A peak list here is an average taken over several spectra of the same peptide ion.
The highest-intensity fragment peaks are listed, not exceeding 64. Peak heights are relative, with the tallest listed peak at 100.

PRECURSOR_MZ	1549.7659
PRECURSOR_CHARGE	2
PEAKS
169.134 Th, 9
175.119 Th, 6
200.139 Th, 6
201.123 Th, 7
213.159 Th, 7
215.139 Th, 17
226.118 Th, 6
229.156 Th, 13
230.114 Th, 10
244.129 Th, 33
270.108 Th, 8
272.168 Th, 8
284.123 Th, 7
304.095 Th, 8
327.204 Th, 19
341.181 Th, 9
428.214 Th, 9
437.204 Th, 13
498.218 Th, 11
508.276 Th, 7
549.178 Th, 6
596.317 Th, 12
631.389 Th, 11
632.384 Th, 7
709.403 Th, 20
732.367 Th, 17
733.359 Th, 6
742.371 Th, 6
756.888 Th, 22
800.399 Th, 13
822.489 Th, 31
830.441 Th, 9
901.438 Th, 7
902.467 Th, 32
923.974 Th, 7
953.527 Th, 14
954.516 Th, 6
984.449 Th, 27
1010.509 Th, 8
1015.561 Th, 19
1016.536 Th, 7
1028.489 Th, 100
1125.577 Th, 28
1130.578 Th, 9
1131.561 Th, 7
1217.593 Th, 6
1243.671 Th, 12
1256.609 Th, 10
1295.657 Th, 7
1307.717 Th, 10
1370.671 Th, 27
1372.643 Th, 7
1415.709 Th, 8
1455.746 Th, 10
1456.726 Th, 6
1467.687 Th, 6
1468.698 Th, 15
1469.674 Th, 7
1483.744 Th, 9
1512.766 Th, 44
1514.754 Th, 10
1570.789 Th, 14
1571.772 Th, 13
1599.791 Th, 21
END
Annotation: 902.47 y8+, 822.49 b7+, 1125.58 b10+, 1370.67 b12+, 709.40 b6+, 1015.56 y9+, 732.37 y6+, 1570.79 b14+, 953.53 b8+, 1571.77 b14+ isotope, 1243.67 y11+, 596.32 b5+, 1256.61 b11+, 1455.75 a13+, 1130.58 y10+, 428.21 internal-NISP(+15.99), 1483.74 b13+, 1415.71 y13+, 304.10 internal-MGD, 954.52 b8+ isotope, 1456.73 a13+ isotope, 1467.69 b27-H2O++, 733.36 y6+ isotope
Peptide call: RENPVLIMGDMNISP(+15.99)GDLDIGIGEENRK
Conf.: fair
Competing matches: RENPVLIMGDM(+15.99)NISPGDLDIGIGEENRK [speculative]

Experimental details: Sampled organism(s): Escherichia coli. How were the ions fragmented? By HCD.